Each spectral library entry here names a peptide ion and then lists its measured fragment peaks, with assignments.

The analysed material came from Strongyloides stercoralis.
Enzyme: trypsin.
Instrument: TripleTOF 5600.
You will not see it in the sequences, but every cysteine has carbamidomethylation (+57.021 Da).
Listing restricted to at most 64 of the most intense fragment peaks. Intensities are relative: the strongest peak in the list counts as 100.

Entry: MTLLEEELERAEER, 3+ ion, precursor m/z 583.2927
104.05/6.0 M immonium
112.08/1.5
160.08/9.3
175.12/3.5 y1
187.14/3.0
199.18/2.2 internal LL-CO
205.10/10.3 a2
215.09/10.3 b2-H2O
215.14/3.3
227.18/2.0 internal LL
233.10/13.2 b2
243.13/2.3
259.09/1.2 internal EE
304.16/12.6 y2
328.17/12.0 b3-H2O
329.17/1.3
346.18/4.6 b3
431.27/2.0 a4
459.27/1.9 b4
504.25/3.2 y4
581.26/1.4
581.28/1.2
643.31/1.9 y5-NH3
646.30/1.8
660.34/1.3 y5
660.35/1.1
759.40/6.1
772.34/1.8
772.37/2.3 y6-NH3
809.92/4.4
813.88/1.2
814.41/1.7
885.43/1.4
885.46/1.9 y7-NH3
902.47/2.3 y7
986.44/2.4
986.48/1.5
1014.47/1.2
1014.51/2.0 y8-NH3
1031.50/2.5 y8
1031.54/3.2
1099.49/1.3
1099.54/3.5
1100.57/1.2
1142.57/1.3
1143.53/1.7 y9-NH3
1143.55/1.3
1160.56/12.2 y9
1212.59/1.5
1212.63/2.9
1228.58/2.1
1271.59/3.6 y10-H2O
1272.54/1.3
1272.58/2.5 y10-NH3
1289.60/45.2 y10
1313.68/1.4
1341.64/1.3
1402.69/67.5 y11
1497.77/1.2 y12-H2O
1515.78/100.0 y12
1598.82/2.1 y13-H2O
1616.83/58.5 y13
1626.82/4.5
1729.85/8.0
Estimated confidence: secure, 99%

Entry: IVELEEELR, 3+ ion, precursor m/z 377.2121
102.06/32.4 E immonium
120.08/7.7
130.05/9.8
143.12/16.1
147.12/7.0
155.08/9.7
155.12/9.1
171.12/7.7
175.12/33.1 y1
185.16/35.9 a2
197.13/6.3
200.14/42.1
200.15/13.4
204.13/14.0
213.16/40.3 b2
213.18/8.5
215.14/7.7
228.13/24.7
229.13/9.7
233.17/8.4
236.16/6.4
241.08/9.7
260.20/7.3
268.17/19.6
271.18/11.2 y2-NH3
284.19/7.7
288.20/33.7 y2
288.21/15.5
292.70/8.5
314.21/6.9 a3
317.21/9.0
342.20/54.3 b3
353.26/6.7
372.18/6.9
374.24/16.8
381.25/7.8
399.23/7.7 y3-H2O
399.24/6.5
400.24/13.3
414.27/75.3
417.24/63.8 y3
430.31/8.3
456.29/12.4
471.29/100.0
471.32/9.2
472.28/15.0
485.26/7.3
509.35/14.6
510.27/7.6
527.35/97.9
528.28/11.2 y4-H2O
529.27/14.6
543.39/7.2
546.28/9.8
546.30/35.3 y4
547.29/23.8
584.38/21.7
585.33/7.7
621.31/11.6
639.30/8.3
639.33/7.0
640.32/23.7
640.45/12.6
754.49/11.8
Estimated confidence: secure, 99%